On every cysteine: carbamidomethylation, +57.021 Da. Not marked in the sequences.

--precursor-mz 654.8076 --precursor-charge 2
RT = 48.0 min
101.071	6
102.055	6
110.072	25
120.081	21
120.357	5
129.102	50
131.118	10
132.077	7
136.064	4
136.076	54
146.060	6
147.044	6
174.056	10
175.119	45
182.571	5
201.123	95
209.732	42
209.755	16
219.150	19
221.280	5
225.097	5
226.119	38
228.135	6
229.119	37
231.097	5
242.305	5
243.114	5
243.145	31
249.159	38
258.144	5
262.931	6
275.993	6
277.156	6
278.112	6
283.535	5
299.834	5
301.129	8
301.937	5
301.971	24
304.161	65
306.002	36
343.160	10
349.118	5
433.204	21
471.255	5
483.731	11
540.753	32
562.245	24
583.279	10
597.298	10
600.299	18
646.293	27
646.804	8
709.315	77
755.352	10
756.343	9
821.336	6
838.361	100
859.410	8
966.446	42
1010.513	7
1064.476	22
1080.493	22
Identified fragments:
  175.119 y1 +R
  304.161 y2 +E
  433.204 y3 +E
  562.245 y4 +E
  709.315 y5 +F
  838.361 y6 +E
  966.446 y7 +K
  483.731 y7 2+
  1080.493 y8 +N
  540.753 y8 2+
  597.298 y9 2+ +L
  229.119 b2 +DL
  343.160 b3 +N
  471.255 b4 +K
  600.299 b5 +E
  821.336 y6-NH3
  583.279 b5-NH3
  201.123 a2
  646.293 parent-NH3 2+
  228.135 internal LN
  243.145 internal NK
  258.144 internal KE
  102.055 immonium E
  120.081 immonium F
ID: DLNKEFEEER
Estimated probability: 99%
Theoretical neutral mass: 1307.5994 Da
Precursor error: +1.0 ppm
Share of listed intensity explained: 57%
Bond coverage: 9 of 9
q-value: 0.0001
Precursor neutral mass: 1307.601 Da

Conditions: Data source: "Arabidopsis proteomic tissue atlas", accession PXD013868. Organism(s): Arabidopsis thaliana. Recorded for this sample: strain: Columbia-0; genotype: wild type. Digestion protease: trypsin. Instrument = Q Exactive HF; fragmentation = HCD.